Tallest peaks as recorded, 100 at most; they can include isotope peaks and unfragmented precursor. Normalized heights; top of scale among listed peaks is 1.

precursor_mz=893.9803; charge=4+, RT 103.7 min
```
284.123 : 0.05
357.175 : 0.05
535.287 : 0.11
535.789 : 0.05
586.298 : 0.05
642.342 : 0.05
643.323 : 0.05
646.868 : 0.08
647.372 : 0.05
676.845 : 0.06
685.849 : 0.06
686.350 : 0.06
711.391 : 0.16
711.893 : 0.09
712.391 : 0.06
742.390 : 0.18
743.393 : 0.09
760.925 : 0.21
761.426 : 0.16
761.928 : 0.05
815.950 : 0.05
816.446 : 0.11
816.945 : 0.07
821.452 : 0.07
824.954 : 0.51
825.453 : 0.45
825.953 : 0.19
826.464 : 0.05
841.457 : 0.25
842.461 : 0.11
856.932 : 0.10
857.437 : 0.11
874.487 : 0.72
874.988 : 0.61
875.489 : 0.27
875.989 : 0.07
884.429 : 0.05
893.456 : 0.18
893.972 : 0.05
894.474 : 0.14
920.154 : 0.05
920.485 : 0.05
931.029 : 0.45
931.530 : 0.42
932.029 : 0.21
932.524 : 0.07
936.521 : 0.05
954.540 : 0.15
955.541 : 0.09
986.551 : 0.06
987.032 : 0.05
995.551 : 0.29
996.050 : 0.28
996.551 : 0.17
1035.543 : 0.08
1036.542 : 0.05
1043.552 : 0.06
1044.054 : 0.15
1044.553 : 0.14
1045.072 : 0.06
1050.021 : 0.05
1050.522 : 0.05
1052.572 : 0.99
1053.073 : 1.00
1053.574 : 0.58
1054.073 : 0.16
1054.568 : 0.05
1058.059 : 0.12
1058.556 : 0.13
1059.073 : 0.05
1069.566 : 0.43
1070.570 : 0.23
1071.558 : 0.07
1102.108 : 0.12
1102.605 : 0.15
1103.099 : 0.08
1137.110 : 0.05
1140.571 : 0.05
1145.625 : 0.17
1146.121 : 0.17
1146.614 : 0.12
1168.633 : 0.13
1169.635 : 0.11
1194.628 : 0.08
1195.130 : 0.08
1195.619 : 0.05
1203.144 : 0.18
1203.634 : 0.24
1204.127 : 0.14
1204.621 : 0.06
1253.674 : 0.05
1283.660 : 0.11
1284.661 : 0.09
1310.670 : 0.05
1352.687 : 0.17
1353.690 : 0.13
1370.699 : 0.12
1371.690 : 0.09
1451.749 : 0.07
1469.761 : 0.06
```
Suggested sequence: TFSLHGVVLDVDSVNELVQVETYLRSEGVLVR (high)
PTMs: none
Molecular formula: C159H258N42O51
Precursor error: +1.0 ppm
Explained intensity: 86%
Cleavages seen: 17 of 31
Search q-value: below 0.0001
Protein match: HECT domain E3 ubiquitin protein ligase 4 (Hectd4, E9Q2E4)
Position in protein: 2791-2822
Order not fixed by the main ion series: T1-H5, T22-R32
Fragment matches: y18 2+ isotope at 1053.073; y18 2+ at 1052.572; y15 2+ at 874.487; y15 2+ isotope at 874.988; y18 2+ 2nd isotope at 1053.574; y14 2+ at 824.954; y14 2+ isotope at 825.453; y16 2+ at 931.029; b10 at 1069.566; y16 2+ isotope at 931.530; y17 2+ at 995.551; y17 2+ isotope at 996.050; y15 2+ 2nd isotope at 875.489; b8 at 841.457; b10 isotope at 1070.570; y13 2+ at 760.925; y16 2+ 2nd isotope at 932.029; y14 2+ 2nd isotope at 825.953; y21 2+ at 1203.144; b7 at 742.390; y17 2+ 2nd isotope at 996.551; b13-H2O at 1352.687; y20 2+ at 1145.625; y20 2+ isotope at 1146.121; y18 2+ 3rd isotope at 1054.073; y12 2+ at 711.391; y13 2+ isotope at 761.426; y19 2+ isotope at 1102.605; b9 at 954.540; y18-NH3 2+ at 1044.054; y18-NH3 2+ isotope at 1044.553; b11 at 1168.633; b13-H2O isotope at 1353.690; b13 at 1370.699; y20 2+ 2nd isotope at 1146.614; y19 2+ at 1102.108; b16 2+ isotope at 857.437; b8 isotope at 842.461; b12 at 1283.660; b10 2+ at 535.287; y14-NH3 2+ at 816.446; b11 isotope at 1169.635; b16 2+ at 856.932; y12 2+ isotope at 711.893; b9 isotope at 955.541; b7 isotope at 743.393; b12 isotope at 1284.661; y19 2+ 2nd isotope at 1103.099; y11 2+ at 646.868; y21-NH3 2+ at 1194.628; y21-NH3 2+ isotope at 1195.130; y14-NH3 2+ isotope at 816.945; y16 2+ 3rd isotope at 932.524; b14-H2O at 1451.749; y15 2+ 3rd isotope at 875.989; b13-H2O 2+ at 676.845; y17-H2O 2+ at 986.551; b14 at 1469.761; y12 2+ 2nd isotope at 712.391; b13 2+ at 685.849; b13 2+ isotope at 686.350; y14-H2O 2+ at 815.950; b5 at 586.298; b6 at 643.323; b10 2+ isotope at 535.789; b12 2+ at 642.342; y13 2+ 2nd isotope at 761.928; y11 2+ isotope at 647.372; b9-H2O at 936.521; y17-NH3 2+ at 987.032; y20-NH3 2+ at 1137.110; int NEL at 357.175

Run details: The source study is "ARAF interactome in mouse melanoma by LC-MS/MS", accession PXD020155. Organism of origin: Mus musculus. Conditions of this sample: strain: NRAS-mutated mouse melanoma cells; material: cultured melanoma cells; medium: HAM F-12 with 10% fetal bovine serum; extract: anti-ARAF immunoprecipitation, on-bead tryptic digest. Proteins were cut into peptides with trypsin. Setup: Q Exactive HF-X, HCD.